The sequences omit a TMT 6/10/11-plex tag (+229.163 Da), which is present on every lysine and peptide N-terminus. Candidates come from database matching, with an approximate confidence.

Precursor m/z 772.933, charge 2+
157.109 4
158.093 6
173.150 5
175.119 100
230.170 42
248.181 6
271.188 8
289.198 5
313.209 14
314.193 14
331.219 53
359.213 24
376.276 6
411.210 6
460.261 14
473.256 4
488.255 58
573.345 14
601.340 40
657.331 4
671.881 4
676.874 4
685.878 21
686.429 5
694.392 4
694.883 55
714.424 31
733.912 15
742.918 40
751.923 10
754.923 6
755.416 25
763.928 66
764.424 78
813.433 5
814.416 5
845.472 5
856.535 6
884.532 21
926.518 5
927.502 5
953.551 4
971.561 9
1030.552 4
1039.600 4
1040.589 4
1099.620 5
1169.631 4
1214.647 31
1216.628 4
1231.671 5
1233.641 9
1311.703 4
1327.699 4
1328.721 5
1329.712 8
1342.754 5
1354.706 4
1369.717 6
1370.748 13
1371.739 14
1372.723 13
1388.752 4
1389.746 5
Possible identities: {"EEILGLSQDRR": 0.99}
Mods: only the fixed ones; Chemical formula: C62[13C]4H114N19[15N]O22; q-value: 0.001
What each peak is: [(175.119, "y1+"), (764.424, "parent-NH3++"), (763.928, "parent-H2O++"), (488.255, "b2+"), (331.219, "y2+"), (230.170, "whole tag"), (601.340, "b3+"), (714.424, "b4+"), (1214.647, "b9+"), (359.213, "b1+"), (884.532, "b6+"), (685.878, "b10++"), (313.209, "y2-H2O+"), (460.261, "a2+"), (573.345, "a3+"), (314.193, "y2-NH3+"), (1370.748, "b10+"), (971.561, "b7+"), (856.535, "a6+"), (158.093, "y1-NH3+"), (1342.754, "a10+"), (814.416, "y7-NH3+"), (813.433, "y7-H2O+"), (927.502, "y8-NH3+"), (686.429, "a4+"), (926.518, "y8-H2O+"), (1099.620, "b8+"), (157.109, "y1-H2O+"), (1169.631, "y10-NH3+"), (676.874, "b10-H2O++"), (1040.589, "y9-NH3+"), (1039.600, "y9-H2O+"), (953.551, "b7-H2O+")]

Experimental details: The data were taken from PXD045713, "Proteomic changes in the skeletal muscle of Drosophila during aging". The biological source of the sample is Drosophila melanogaster. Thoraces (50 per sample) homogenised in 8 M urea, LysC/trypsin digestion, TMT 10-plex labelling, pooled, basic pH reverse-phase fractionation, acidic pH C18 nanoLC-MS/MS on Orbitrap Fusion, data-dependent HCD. The peptides result from digestion with trypsin. The measurements used Orbitrap Fusion as the mass spectrometer and HCD for fragmentation.